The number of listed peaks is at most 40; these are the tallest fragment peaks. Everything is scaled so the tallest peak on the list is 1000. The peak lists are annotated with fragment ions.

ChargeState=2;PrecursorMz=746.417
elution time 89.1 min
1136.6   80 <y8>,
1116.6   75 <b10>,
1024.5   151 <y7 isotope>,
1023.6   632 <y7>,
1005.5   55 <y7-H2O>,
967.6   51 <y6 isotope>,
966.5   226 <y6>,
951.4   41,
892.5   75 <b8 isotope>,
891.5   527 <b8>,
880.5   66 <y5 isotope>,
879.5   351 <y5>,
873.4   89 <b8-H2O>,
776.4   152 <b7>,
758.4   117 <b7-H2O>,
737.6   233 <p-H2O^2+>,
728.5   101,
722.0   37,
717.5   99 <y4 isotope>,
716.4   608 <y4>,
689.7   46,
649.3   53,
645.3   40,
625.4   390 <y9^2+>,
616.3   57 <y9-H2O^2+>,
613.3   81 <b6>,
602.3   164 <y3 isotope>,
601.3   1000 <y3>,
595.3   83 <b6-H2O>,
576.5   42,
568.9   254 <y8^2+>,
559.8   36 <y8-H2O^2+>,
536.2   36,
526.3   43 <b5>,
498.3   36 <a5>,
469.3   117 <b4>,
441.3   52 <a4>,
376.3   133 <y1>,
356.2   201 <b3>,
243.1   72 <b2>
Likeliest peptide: IELLGSYDPQK[TMT6plex] [0.99]
Modifications: a TMT 6/10/11-plex tag on K11
Chemical formula: C65[13C]4H111N14[15N]O21
Bonds covered: 8 of 10
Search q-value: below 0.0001
Protein: Low molecular weight phosphotyrosine protein phosphatase (ACP1, P24666)
Taxon: Homo sapiens
Observed mass: 1490.819 Da
Order taken from the database: I1-E2, P9-Q10

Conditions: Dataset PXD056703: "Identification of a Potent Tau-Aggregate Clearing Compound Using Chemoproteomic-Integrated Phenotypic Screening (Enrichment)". The sample was sourced from Homo sapiens. Live SH-SY5Y cells treated with probe (5 µM) ± competitor (25 µM) 30 min; lysis, CuAAC click to biotin-azide, MeOH/CHCl3 precipitation, reduction/alkylation, streptavidin enrichment, on-bead trypsin digestion, TMT labelling, fractionation; Orbitrap Fusion Lumos. Experimental condition: strain: SH-SY5Y; material: cell lysate; extract: streptavidin enrichment of probe-labelled proteins. The sample was digested using trypsin. Fragmentation was carried out by CID, with Orbitrap Fusion Lumos as the instrument. Fragment tolerance: 0.5 m/z.